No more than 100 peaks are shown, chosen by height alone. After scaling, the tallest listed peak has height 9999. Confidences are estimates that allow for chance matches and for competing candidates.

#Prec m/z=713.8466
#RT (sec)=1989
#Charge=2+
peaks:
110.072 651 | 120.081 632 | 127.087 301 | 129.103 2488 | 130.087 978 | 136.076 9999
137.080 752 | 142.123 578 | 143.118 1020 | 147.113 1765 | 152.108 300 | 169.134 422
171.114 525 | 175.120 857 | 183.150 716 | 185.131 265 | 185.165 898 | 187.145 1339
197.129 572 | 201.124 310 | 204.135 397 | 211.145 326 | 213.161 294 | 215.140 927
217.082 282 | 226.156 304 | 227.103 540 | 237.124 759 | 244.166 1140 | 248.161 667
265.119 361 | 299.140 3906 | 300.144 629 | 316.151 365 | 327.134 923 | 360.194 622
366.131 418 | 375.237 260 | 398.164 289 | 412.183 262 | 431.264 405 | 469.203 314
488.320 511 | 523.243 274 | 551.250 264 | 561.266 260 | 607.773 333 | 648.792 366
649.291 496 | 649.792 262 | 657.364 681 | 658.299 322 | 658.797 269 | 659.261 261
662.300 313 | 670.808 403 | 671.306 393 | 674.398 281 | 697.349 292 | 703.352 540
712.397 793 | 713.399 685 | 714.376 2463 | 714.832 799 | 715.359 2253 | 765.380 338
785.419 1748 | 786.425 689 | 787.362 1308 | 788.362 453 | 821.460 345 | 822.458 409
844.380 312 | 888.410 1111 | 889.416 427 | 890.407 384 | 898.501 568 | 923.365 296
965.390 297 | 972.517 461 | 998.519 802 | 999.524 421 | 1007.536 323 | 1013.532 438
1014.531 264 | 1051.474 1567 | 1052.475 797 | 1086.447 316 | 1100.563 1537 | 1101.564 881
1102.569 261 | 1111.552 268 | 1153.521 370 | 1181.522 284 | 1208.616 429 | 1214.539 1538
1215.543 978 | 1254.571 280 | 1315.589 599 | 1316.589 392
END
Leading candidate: YYSDIAGPENAVK, low or YYSDLAGPENAVK, low
Leucine and isoleucine cannot be told apart here.
Neutral mass: 1425.679 Da
Explained peaks for the first candidate:
* 147.113 = y1
* 431.264 = y4
* 657.364 = y6
* 785.419 = y8
* 898.501 = y9
* 1013.532 = y10
* 1100.563 = y11
* 327.134 = b2
* 1181.522 = b11
* 129.103 = y1-H2O
* 130.087 = y1-NH3
* 697.349 = y7-NH3
* 299.140 = a2
* 1153.521 = a11
* 316.151 = internal SDI
* 366.131 = internal YSD
* 412.183 = internal PENA
* 136.076 = immonium Y
* 137.080 = immonium Y 13C
* 300.144 = a2 13C
* 786.425 = y8 13C
* 1014.531 = y10 13C
* 1101.564 = y11 13C
* 1102.569 = y11 13C2

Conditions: Enzyme used for proteolysis: trypsin. Fragmentation type: HCD.